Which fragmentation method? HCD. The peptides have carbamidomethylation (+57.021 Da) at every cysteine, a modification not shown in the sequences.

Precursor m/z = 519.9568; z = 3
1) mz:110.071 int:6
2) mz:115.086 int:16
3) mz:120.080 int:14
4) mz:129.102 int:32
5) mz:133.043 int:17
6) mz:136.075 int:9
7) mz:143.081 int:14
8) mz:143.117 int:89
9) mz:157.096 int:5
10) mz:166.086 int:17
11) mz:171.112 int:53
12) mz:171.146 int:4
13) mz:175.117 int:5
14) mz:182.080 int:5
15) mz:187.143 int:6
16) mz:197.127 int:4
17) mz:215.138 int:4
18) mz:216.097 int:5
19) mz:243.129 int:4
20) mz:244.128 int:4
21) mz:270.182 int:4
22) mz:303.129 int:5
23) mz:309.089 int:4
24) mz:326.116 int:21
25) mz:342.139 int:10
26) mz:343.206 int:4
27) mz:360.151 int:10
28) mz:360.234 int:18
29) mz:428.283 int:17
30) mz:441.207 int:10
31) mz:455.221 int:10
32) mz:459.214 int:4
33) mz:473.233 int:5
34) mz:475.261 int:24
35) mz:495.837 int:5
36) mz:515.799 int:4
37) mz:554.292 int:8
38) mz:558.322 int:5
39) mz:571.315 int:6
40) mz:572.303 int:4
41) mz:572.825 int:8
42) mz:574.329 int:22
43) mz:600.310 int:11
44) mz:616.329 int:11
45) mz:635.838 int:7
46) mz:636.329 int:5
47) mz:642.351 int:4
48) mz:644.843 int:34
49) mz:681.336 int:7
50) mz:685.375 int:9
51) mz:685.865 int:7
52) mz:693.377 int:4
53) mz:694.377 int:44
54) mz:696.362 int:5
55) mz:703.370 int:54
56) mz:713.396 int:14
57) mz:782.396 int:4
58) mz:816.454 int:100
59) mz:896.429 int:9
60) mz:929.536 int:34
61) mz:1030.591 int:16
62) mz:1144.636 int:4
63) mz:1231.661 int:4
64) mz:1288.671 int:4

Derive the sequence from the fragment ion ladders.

From precursor m/z 519.9568 and charge 3+, the neutral mass comes to 1556.849 Da.

Take water plus a proton (19.018) as the start and read the y series from the C-terminus:
y1 175.117: +156.099 = R
y3 360.234: +185.117 = a gap that fits G + K (order open)
y4 475.261: +115.027 = a gap consistent with D
y5 574.329: +99.068 = V
y6 703.370: +129.041 = E
y7 816.454: +113.084 = L/I
y8 929.536: +113.082 = L/I
y9 1030.591: +101.055 = T
y10 1144.636: +114.045 = N
y11 1231.661: +87.025 = S
y12 1288.671: +57.010 = G
Whole peptide (MH+) minus the last y ion: 269.18 = a gap that fits L/I + R (order open)

The b series is read from the N-terminus and starts from a proton (1.007):
b2 171.112: +170.105 = a gap that fits A + V, or G + L/I (order open)
b3 270.182: +99.070 = V

What the steps support is <170.105>VGSNTLLEV<115.027><185.117>R; they leave the rest open. L stands for leucine or isoleucine, which have the same mass.

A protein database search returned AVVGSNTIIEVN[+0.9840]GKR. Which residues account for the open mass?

The gap of 170.105 is AV, calculated 170.106.
The gap of 115.027 is N[+0.9840], calculated 115.027.
The gap of 185.117 is GK, calculated 185.116.
Whole peptide: calculated 1556.852 Da, measured 1556.849.

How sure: 0.99
Peak identities:
129.102	internal VG-CO
143.117	a_2
157.096	internal VG
171.112	b_2
175.117	y_1
187.143	internal TI-CO
197.127	internal TI-H2O
215.138	internal TI
216.097	internal NT
244.128	internal VGS
270.182	b_3
303.129	internal SNT
343.206	y_3-NH3
360.151	internal GSNT
360.234	y_3
475.261	y_4
515.799	y_9^2
574.329	y_5
616.329	y_11^2
635.838	y_12-H2O^2
636.329	y_12-NH3^2
644.843	y_12^2
685.865	y_13-NH3^2
694.377	y_13^2
703.370	y_6
816.454	y_7
929.536	y_8
1030.591	y_9
1144.636	y_10
1231.661	y_11
1288.671	y_12